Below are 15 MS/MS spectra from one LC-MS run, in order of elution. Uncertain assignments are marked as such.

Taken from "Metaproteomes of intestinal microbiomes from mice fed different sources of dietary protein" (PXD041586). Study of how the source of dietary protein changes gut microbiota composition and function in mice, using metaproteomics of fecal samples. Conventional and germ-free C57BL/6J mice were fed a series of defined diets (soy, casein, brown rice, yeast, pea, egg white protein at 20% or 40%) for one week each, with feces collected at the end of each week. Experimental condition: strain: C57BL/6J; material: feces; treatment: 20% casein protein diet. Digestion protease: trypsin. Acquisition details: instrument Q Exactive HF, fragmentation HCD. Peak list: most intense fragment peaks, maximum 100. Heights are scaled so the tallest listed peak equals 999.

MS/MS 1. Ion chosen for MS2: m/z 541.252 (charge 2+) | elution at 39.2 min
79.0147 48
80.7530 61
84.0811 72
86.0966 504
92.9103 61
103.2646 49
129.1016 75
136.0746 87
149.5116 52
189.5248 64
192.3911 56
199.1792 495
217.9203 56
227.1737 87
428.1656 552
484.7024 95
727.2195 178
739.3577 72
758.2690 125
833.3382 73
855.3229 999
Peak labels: 758.2690 [y6]; 855.3229 [y7]; 428.1656 [y7++]; 484.7024 [y8++]; 227.1737 [b2]; 129.1016 [y1-H2O]; 199.1792 [a2]; 84.0811 [immonium K-NH3]; 86.0966 [immonium L/I]
Best candidate: LLPNEDC(+57.02)AK + a sodium ion in place of a proton (+21.982 Da) (site open) 0.40 / something else 0.60

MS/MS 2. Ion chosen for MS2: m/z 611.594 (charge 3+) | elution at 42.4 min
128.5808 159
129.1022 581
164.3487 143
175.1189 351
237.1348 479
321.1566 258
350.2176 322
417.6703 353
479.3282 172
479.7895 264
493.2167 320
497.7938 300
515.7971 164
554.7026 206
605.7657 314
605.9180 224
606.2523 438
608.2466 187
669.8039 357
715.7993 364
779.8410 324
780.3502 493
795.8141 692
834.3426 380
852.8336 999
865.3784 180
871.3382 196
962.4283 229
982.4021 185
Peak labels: no ion series assigned
Best candidate: none found

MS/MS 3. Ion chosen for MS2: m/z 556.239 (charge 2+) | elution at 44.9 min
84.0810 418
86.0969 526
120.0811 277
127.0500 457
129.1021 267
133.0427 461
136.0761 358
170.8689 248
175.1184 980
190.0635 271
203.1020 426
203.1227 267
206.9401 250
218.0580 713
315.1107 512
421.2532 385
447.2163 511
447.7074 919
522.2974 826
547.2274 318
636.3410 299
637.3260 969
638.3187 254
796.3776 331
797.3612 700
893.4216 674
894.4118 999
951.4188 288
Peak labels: 175.1184 [y1]; 421.2532 [y3]; 522.2974 [y4]; 637.3260 [y5]; 797.3612 [y6]; 894.4118 [y7]; 447.7074 [y7++]; 951.4188 [y8]; 218.0580 [b2]; 315.1107 [b3]; 133.0427 [a1]; 190.0635 [a2]; 547.2274 [p-H2O++]; 120.0811 [immonium F]
Best candidate: C(+57.02)GPC(+57.02)N(+0.98)TFVR 0.95
PTMs: carbamidomethylation on C1, carbamidomethylation on C4 and deamidation on N5
Formula: C45H70N14O15S2
Calculated monoisotopic mass: 1110.4587 Da
Intensity explained: 62%

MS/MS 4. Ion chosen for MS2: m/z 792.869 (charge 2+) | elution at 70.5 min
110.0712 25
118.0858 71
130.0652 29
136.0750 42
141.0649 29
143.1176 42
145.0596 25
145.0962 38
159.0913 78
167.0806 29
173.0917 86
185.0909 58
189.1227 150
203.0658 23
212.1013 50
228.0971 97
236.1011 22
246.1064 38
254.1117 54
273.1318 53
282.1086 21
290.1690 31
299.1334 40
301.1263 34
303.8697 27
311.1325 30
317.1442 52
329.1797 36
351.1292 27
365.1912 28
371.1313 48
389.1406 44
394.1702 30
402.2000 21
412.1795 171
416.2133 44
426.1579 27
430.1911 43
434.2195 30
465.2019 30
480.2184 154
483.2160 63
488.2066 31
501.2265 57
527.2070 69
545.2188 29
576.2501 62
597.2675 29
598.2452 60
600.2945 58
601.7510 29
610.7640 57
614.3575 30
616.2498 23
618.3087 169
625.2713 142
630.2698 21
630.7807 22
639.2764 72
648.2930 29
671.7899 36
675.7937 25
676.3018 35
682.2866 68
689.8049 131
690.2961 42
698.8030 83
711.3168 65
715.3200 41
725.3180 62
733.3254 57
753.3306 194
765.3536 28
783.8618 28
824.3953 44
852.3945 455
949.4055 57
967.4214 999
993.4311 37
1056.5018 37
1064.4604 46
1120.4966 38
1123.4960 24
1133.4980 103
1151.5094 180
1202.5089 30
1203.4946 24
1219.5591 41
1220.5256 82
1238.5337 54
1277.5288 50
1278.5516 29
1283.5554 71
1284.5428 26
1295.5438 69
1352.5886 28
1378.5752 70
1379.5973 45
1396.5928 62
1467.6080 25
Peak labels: 118.0858 [y1]; 189.1227 [y2]; 290.1690 [y3]; 434.2195 [y5]; 618.3087 [y7]; 733.3254 [y8]; 203.0658 [b2]; 389.1406 [b3]; 488.2066 [b4]; 625.2713 [b5]; 682.2866 [b6]; 753.3306 [b7]; 852.3945 [b8]; 967.4214 [b9]; 1064.4604 [b10]; 1151.5094 [b11]; 576.2501 [b11++]; 1238.5337 [b12]; 1295.5438 [b13]; 648.2930 [b13++]; 1396.5928 [b14]; 698.8030 [b14++]; 329.1797 [y4-H2O]; 416.2133 [y5-H2O]; 600.2945 [y7-H2O]; 715.3200 [y8-H2O]; 371.1313 [b3-H2O]; 949.4055 [b9-H2O]; 1133.4980 [b11-H2O]; 1220.5256 [b12-H2O]; 610.7640 [b12-H2O++]; 1277.5288 [b13-H2O]; 639.2764 [b13-H2O++]; 1378.5752 [b14-H2O]; 689.8049 [b14-H2O++]; 725.3180 [b15-H2O++]; 824.3953 [a8]; 783.8618 [p-H2O++]; 145.0596 [int SG]; 145.0962 [int TA-CO]; 167.0806 [int PS-H2O]; 173.0917 [int TA]; 185.0909 [int PS]; 228.0971 [int SGT-H2O]; 246.1064 [int SGT]; 317.1442 [int SGTA]; 365.1912 [int VHGA]; 430.1911 [int PSSGT]; 501.2265 [int PSSGTA]; 110.0712 [immonium H]; 159.0913 [immonium W]
Best candidate: DSWVHGAVDPSSGTAV 0.99
PTMs: none
Formula: C68H101N19O25
Calculated monoisotopic mass: 1583.7216 Da
Intensity explained: 70%

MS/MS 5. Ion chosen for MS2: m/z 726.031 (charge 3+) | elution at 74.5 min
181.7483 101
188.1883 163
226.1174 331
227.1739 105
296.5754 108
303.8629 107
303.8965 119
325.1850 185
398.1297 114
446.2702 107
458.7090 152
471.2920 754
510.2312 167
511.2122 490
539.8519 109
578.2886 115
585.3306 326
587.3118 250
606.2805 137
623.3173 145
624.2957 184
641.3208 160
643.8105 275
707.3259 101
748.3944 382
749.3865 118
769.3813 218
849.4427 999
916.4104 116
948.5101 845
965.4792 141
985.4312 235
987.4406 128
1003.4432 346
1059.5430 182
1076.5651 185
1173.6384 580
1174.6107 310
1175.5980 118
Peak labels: 471.2920 [y4]; 585.3306 [y5]; 748.3944 [y6]; 849.4427 [y7]; 948.5101 [y8]; 1076.5651 [y9]; 587.3118 [y10++]; 641.3208 [b6]; 769.3813 [b7]; 916.4104 [b8]; 1003.4432 [b9]; 1059.5430 [y9-NH3]; 398.1297 [b4-NH3]; 510.2312 [b5-H2O]; 511.2122 [b5-NH3]; 623.3173 [b6-H2O]; 624.2957 [b6-NH3]; 985.4312 [b9-H2O]; 226.1174 [int PQ]; 227.1739 [int LL]; 325.1850 [int PQV]
Best candidate: QN(+0.98)GNLLQM(+15.99)SPQVTYNPNLK 0.90 / QNGN(+0.98)LLQM(+15.99)SPQVTYNPNLK 0.10
The doubt is over which residue is modified.
PTMs: deamidation on N2 and oxidation on M8
Formula: C93H150N26O32S
Calculated monoisotopic mass: 2175.0630 Da
Intensity explained: 69%

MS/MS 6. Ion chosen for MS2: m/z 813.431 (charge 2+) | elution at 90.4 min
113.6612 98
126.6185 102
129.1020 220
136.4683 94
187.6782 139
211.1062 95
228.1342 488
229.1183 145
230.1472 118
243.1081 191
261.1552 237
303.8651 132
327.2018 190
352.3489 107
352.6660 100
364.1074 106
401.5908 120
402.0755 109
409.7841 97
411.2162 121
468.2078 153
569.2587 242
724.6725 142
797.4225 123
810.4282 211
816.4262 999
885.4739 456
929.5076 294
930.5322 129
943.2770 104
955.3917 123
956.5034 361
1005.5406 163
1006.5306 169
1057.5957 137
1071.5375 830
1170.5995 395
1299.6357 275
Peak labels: 885.4739 [y8]; 956.5034 [y9]; 1071.5375 [y10]; 1170.5995 [y11]; 1299.6357 [y12]; 228.1342 [b2]; 327.2018 [b3]; 797.4225 [y7-NH3]; 211.1062 [b2-NH3]
Best candidate: LNVEVDAAPTVDLNR 0.90
PTMs: none
Formula: C69H116N20O25
Calculated monoisotopic mass: 1624.8420 Da
Intensity explained: 39%

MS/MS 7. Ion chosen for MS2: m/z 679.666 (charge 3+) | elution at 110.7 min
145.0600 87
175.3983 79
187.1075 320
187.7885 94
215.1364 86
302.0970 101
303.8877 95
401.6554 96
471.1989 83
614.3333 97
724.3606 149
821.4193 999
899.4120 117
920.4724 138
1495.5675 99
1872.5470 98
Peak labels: 724.3606 [y6]; 821.4193 [y7]; 920.4724 [y8]; 614.3333 [y11++]; 302.0970 [b3]; 145.0600 [a2]
Best candidate: DGEM(+15.99)VYVIGHVPPGFFEK 0.90
PTMs: oxidation on M4
Formula: C95H137N21O27S
Calculated monoisotopic mass: 2035.9713 Da
Intensity explained: 57%

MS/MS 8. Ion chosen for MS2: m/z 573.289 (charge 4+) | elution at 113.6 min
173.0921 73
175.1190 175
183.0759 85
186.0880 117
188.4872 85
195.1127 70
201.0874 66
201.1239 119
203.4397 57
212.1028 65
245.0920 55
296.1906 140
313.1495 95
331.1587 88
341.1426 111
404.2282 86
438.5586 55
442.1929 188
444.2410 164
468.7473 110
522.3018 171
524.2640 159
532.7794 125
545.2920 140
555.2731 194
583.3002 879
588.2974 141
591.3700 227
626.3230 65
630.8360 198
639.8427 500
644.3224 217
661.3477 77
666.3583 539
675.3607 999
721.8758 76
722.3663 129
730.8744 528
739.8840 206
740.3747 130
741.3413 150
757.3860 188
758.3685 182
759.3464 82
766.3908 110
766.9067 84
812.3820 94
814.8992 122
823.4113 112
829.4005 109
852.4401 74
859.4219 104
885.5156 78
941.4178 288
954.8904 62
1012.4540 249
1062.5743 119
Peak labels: 175.1190 [y1]; 591.3700 [y4]; 296.1906 [y4++]; 404.2282 [y6++]; 468.7473 [y7++]; 532.7794 [y8++]; 583.3002 [y9++]; 639.8427 [y10++]; 675.3607 [y11++]; 739.8840 [y12++]; 859.4219 [y15++]; 331.1587 [b3]; 444.2410 [b4]; 644.3224 [b6]; 741.3413 [b7]; 812.3820 [b8]; 941.4178 [b9]; 1012.4540 [b10]; 524.2640 [y8-NH3++]; 630.8360 [y10-H2O++]; 666.3583 [y11-H2O++]; 730.8744 [y12-H2O++]; 766.3908 [y13-H2O++]; 814.8992 [y14-H2O++]; 313.1495 [b3-H2O]; 555.2731 [b5-H2O]; 626.3230 [b6-H2O]; 173.0921 [int EA-CO]; 183.0759 [int EA-H2O]; 201.0874 [int EA]
Best candidate: KSDLEAN(-17.03)AEALTQETDFLRR 0.65 / something else 0.35

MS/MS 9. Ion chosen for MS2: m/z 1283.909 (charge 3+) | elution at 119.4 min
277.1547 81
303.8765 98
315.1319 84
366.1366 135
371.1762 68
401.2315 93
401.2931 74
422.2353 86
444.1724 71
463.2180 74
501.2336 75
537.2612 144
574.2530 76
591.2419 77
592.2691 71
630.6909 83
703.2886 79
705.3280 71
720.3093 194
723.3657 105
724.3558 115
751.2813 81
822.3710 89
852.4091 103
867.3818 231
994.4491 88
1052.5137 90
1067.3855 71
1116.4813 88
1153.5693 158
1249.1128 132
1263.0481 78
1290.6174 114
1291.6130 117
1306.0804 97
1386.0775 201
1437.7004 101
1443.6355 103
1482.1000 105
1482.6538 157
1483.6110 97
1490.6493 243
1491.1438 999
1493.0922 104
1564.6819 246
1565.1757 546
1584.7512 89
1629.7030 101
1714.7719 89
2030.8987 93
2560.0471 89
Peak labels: 422.2353 [y3]; 537.2612 [y4]; 723.3657 [y6]; 852.4091 [y7]; 1052.5137 [y9]; 1153.5693 [y10]; 1290.6174 [y11]; 1437.7004 [y12]; 1584.7512 [y13]; 1490.6493 [y25++]; 277.1547 [b2]; 463.2180 [b4]; 720.3093 [b6]; 867.3818 [b7]; 574.2530 [b5-NH3]; 703.2886 [b6-NH3]; 444.1724 [int GEQE]; 1291.6130 [y11 13C]; 1491.1438 [y25++ 13C]
Best candidate: LYGEQEFPIC(+57.02)SEYSDDVTEFFHTTVESVDFQK isolated at M+3 0.90
PTMs: carbamidomethylation on C10
Formula: C173H244N38O60S
Calculated monoisotopic mass: 3845.6931 Da
Intensity explained: 46%

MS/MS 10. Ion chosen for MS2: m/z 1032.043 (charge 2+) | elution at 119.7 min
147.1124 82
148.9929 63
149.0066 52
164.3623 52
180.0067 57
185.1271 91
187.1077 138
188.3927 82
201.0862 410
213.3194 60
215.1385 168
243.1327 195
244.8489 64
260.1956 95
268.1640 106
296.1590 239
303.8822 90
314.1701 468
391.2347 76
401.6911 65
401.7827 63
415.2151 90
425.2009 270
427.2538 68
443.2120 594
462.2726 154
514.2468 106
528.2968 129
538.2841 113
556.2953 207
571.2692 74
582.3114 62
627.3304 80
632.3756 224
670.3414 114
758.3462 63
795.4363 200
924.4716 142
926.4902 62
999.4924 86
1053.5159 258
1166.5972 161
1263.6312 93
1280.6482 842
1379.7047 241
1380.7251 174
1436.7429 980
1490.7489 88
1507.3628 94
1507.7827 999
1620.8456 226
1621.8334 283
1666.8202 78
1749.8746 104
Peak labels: no ion series assigned
Best candidate: not identified

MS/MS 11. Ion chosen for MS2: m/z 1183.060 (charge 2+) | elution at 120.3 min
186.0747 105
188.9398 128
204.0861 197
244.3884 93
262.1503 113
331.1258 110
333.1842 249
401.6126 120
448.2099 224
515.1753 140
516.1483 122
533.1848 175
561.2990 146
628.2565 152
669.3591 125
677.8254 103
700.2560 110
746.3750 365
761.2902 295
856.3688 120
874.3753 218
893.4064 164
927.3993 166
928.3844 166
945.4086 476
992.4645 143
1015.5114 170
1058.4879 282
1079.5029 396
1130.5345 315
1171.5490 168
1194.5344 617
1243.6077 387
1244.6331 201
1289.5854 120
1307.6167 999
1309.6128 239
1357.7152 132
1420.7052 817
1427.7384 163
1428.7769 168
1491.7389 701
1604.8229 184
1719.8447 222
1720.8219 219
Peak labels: 262.1503 [y2]; 333.1842 [y3]; 448.2099 [y4]; 561.2990 [y5]; 746.3750 [y7]; 893.4064 [y8]; 992.4645 [y9]; 1079.5029 [y10]; 1194.5344 [y11]; 1307.6167 [y12]; 1420.7052 [y13]; 1491.7389 [y14]; 1604.8229 [y15]; 1719.8447 [y16]; 533.1848 [b5]; 761.2902 [b7]; 874.3753 [b8]; 945.4086 [b9]; 1058.4879 [b10]; 1015.5114 [y10-CH4SO]; 1289.5854 [y12-H2O]; 1427.7384 [y14-CH4SO]; 1130.5345 [y21-H2O++]; 515.1753 [b5-H2O]; 516.1483 [b5-NH3]; 628.2565 [b6-H2O]; 856.3688 [b8-H2O]; 927.3993 [b9-H2O]; 928.3844 [b9-NH3]
Best candidate: SDSQDLDLAILDSVM(+15.99)GQLDASR 0.99
PTMs: oxidation on M15
Formula: C96H161N27O40S
Calculated monoisotopic mass: 2364.1115 Da
Intensity explained: 76%

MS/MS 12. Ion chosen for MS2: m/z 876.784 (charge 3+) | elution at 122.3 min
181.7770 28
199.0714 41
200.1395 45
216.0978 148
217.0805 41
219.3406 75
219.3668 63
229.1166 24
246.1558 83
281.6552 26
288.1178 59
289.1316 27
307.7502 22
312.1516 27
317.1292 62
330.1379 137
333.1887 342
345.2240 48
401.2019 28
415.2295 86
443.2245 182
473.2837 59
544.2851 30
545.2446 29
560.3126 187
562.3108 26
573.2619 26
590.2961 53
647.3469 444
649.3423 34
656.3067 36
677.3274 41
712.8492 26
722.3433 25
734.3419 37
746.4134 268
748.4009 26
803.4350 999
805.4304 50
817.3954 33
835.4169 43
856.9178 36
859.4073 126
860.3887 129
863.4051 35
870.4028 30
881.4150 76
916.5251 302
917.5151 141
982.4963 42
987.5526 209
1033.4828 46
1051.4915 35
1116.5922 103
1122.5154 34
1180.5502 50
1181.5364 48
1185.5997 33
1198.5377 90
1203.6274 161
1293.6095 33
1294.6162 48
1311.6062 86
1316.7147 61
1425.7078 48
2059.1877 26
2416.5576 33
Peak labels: 246.1558 [y2]; 345.2240 [y3]; 473.2837 [y4]; 560.3126 [y5]; 647.3469 [y6]; 746.4134 [y7]; 803.4350 [y8]; 916.5251 [y9]; 987.5526 [y10]; 1116.5922 [y11]; 1203.6274 [y12]; 1316.7147 [y13]; 216.0978 [b2]; 330.1379 [b3]; 443.2245 [b4]; 590.2961 [b5]; 677.3274 [b6]; 734.3419 [b7]; 881.4150 [b8]; 1198.5377 [b11]; 1311.6062 [b12]; 1185.5997 [y12-H2O]; 199.0714 [b2-NH3]; 573.2619 [b5-NH3]; 863.4051 [b8-H2O]; 1051.4915 [b10-H2O]; 1293.6095 [b12-H2O]; 415.2295 [a4]; 217.0805 [int SE]; 288.1178 [int SEA]; 401.2019 [int LSEA]; 1294.6162 [b12-H2O 13C]
Best candidate: SQNIFSGFSTELLSEALGVSSQVAR isolated at M+1 0.99
PTMs: none
Formula: C114H183N31O40
Calculated monoisotopic mass: 2626.3239 Da
Intensity explained: 69%

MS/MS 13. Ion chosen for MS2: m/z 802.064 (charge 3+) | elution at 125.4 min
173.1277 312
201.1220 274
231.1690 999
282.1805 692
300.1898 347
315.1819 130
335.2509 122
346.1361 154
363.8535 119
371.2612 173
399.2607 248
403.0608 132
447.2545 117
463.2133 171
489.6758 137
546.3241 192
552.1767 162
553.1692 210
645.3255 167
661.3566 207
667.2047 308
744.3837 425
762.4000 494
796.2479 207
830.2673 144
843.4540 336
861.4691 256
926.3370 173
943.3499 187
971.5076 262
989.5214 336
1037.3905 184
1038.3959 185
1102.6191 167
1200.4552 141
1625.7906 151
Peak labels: 231.1690 [y2]; 201.1220 [b2]; 300.1898 [b3]; 399.2607 [b4]; 546.3241 [b5]; 762.4000 [b7]; 861.4691 [b8]; 989.5214 [b9]; 1102.6191 [b10]; 282.1805 [b3-H2O]; 744.3837 [b7-H2O]; 843.4540 [b8-H2O]; 971.5076 [b9-H2O]; 173.1277 [a2]; 371.2612 [a4]; 447.2545 [int TVVF]; 463.2133 [int VFTD]; 553.1692 [int C(+57.02)NYD]
Best candidate: VTVVFTDVQLEGGC(+57.02)NYDYILV 0.90
PTMs: carbamidomethylation on C14
Formula: C109H166N24O35S
Calculated monoisotopic mass: 2403.1668 Da
Intensity explained: 67%

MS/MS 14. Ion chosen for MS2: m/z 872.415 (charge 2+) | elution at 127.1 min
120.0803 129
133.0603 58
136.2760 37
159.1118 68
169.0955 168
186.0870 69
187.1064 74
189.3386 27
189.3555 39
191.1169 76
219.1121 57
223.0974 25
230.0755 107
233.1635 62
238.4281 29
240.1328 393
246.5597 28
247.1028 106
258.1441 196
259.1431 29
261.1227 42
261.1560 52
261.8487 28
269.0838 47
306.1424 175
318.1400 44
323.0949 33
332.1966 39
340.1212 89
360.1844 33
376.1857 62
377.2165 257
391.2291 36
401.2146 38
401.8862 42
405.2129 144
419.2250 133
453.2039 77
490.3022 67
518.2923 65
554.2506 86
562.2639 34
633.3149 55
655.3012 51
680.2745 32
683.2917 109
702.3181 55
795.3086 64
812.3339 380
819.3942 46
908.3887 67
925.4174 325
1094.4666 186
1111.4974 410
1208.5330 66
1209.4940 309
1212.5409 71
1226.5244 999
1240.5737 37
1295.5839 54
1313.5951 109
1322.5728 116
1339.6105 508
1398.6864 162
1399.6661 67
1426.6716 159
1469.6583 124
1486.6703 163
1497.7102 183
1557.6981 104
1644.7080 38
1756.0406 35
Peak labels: 133.0603 [y1]; 247.1028 [y2]; 318.1400 [y3]; 683.2917 [y6]; 812.3339 [y7]; 925.4174 [y8]; 1111.4974 [y9]; 1226.5244 [y10]; 1339.6105 [y11]; 1486.6703 [y12]; 1557.6981 [y13]; 1644.7080 [y14]; 187.1064 [b2]; 258.1441 [b3]; 405.2129 [b4]; 518.2923 [b5]; 633.3149 [b6]; 819.3942 [b7]; 1212.5409 [b10]; 1313.5951 [b11]; 1426.6716 [b12]; 1497.7102 [b13]; 230.0755 [y2-NH3]; 795.3086 [y7-NH3]; 908.3887 [y8-NH3]; 1094.4666 [y9-NH3]; 1208.5330 [y10-H2O]; 1209.4940 [y10-NH3]; 1322.5728 [y11-NH3]; 1469.6583 [y12-NH3]; 169.0955 [b2-H2O]; 240.1328 [b3-H2O]; 1295.5839 [b11-H2O]; 159.1118 [a2]; 377.2165 [a4]; 490.3022 [a5]; 1398.6864 [a12]; 186.0870 [int AN]; 191.1169 [int AF-CO]; 219.1121 [int AF]; 233.1635 [int FI-CO]; 261.1560 [int FI]; 306.1424 [int SAF]; 332.1966 [int AFI]; 376.1857 [int FID]; 419.2250 [int SAFI]; 562.2639 [int FIDW]; 120.0803 [immonium F]
Best candidate: VSAFIDWIEETIANN with a sodium ion in place of a proton (+21.982 Da) (unlocalised) 0.90

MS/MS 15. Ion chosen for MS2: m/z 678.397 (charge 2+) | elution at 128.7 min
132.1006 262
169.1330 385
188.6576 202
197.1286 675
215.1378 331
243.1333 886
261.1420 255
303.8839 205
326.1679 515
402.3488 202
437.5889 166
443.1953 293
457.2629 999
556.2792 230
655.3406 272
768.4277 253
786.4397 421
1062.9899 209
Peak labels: 132.1006 [y1]; 261.1420 [y2]; 457.2629 [y4]; 243.1333 [b2]; 786.4397 [b7]; 443.1953 [b4-H2O]; 556.2792 [b5-H2O]; 655.3406 [b6-H2O]; 768.4277 [b7-H2O]; 215.1378 [a2]; 169.1330 [int PV-CO]; 197.1286 [int PV]; 326.1679 [int PVE]
Best candidate: ELSMIVLLPVEI 0.90
PTMs: none
Formula: C63H110N12O18S
Calculated monoisotopic mass: 1354.7782 Da
Intensity explained: 85%